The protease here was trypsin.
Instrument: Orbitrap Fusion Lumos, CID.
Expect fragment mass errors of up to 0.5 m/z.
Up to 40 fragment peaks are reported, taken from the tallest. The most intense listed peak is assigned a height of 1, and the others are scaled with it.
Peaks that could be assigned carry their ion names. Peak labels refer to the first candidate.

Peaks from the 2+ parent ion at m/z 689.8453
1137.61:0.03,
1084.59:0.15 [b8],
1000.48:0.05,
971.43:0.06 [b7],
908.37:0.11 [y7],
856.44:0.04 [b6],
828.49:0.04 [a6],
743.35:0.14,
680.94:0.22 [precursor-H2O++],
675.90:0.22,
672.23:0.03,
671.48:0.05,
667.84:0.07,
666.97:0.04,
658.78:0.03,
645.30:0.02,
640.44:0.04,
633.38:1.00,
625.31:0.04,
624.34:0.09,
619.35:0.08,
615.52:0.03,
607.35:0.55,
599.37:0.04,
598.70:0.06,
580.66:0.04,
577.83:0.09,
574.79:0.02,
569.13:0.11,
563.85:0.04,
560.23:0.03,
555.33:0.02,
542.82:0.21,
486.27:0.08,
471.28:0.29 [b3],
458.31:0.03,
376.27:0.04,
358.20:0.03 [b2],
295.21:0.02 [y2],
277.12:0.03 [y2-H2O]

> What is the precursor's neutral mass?
From (m/z − 1.00728) × 2 we get 1377.676 Da.

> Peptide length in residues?
Residues: 10.

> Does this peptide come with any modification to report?
Yes, specifically a TMT 6/10/11-plex tag on the N-terminus and carbamidomethylation on C5.

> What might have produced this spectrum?
(tmt)-AGLPC(cam)QDLEF [99%]

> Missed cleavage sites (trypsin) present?
No missed cleavages.

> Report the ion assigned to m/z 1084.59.
What appears at m/z 1084.59 is b8, namely the first 8 residues (AGLPCQDL), charge 1+.